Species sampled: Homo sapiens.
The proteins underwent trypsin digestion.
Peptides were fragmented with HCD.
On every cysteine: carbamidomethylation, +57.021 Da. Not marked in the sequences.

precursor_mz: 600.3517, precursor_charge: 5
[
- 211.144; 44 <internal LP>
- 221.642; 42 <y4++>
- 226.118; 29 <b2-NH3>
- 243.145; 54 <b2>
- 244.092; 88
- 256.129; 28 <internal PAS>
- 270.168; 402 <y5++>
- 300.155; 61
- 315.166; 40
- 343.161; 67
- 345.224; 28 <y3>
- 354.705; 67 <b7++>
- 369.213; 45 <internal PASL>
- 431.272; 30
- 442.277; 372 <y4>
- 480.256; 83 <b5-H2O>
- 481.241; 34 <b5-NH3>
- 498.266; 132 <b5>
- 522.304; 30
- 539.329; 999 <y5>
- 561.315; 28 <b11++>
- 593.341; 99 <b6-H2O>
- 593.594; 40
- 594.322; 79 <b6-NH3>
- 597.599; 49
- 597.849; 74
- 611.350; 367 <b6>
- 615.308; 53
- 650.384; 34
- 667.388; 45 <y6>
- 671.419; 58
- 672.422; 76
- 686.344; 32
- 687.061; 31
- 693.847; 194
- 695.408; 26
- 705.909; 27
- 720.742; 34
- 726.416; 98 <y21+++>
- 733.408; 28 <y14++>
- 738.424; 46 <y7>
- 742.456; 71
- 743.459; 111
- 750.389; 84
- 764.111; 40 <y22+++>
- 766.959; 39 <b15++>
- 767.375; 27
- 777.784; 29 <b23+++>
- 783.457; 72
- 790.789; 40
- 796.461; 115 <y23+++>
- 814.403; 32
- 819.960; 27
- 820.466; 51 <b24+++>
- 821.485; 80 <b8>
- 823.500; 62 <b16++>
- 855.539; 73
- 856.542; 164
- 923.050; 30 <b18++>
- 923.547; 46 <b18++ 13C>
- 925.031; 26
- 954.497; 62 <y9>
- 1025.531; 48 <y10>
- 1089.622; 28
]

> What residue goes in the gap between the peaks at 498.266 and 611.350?
The interval measures 113.084 and matches leucine or isoleucine (L/I), residue mass 113.084.

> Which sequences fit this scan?
KNPASLPLTQAALKVLAQKASEAQPPVAR (0.99)

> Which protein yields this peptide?
Treacle protein (TCOF1, Q13428), residues 1065 to 1093.

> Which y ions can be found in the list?
y3, y4, y5, y6, y7, y9, y10, y14, y21, y22 and y23.

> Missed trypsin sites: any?
3, located after K1, K14 and K19.